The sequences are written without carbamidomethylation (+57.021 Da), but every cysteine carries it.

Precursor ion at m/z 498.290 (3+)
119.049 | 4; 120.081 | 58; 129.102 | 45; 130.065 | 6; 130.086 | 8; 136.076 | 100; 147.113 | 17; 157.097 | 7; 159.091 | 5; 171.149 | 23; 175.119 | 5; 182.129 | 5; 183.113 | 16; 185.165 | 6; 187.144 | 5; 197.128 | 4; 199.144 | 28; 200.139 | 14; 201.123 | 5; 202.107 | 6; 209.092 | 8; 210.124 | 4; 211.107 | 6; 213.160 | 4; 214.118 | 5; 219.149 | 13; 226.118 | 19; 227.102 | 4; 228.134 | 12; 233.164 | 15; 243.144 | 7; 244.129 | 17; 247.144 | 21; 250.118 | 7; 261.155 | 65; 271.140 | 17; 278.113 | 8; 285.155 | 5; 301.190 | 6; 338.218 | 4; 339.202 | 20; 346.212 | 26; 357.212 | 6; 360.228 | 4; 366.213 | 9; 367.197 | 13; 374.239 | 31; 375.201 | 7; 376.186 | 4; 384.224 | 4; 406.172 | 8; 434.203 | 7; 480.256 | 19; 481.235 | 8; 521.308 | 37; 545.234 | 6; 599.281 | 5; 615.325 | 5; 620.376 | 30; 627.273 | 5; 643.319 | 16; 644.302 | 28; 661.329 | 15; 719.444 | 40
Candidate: QVGVNYIVVFLNK
P(correct): 0.99
Intensity explained: 83% | Cleavages seen: 10 of 12 | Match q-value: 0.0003 | Order not fixed by the main ion series: Q1-V2, N5-Y6
Fragment assignments: 120.081 (imm F); 129.102 (y1-H2O); 130.086 (y1-NH3); 136.076 (imm Y); 147.113 (y1); 157.097 (internal VG); 171.149 (internal VV-CO); 185.165 (internal IV-CO); 199.144 (internal VV); 200.139 (a2); 210.124 (b2-H2O); 211.107 (b2-NH3); 213.160 (internal IV); 214.118 (internal VN); 219.149 (internal VF-CO); 228.134 (b2); 243.144 (y2-H2O); 244.129 (y2-NH3); 247.144 (internal VF); 250.118 (internal NY-CO); 261.155 (y2); 271.140 (internal GVN); 278.113 (internal NY); 285.155 (b3); 346.212 (internal VVF); 357.212 (y3-NH3); 360.228 (y6 2+); 366.213 (b4-H2O); 367.197 (b4-NH3); 374.239 (y3); 375.201 (internal FLN); 384.224 (b4); 434.203 (internal GVNY); 480.256 (b5-H2O); 481.235 (b5-NH3); 521.308 (y4); 620.376 (y5); 643.319 (b6-H2O); 644.302 (b6-NH3); 661.329 (b6); 719.444 (y6)

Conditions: Digestion was done with trypsin. Instrument = Q Exactive; fragmentation = HCD.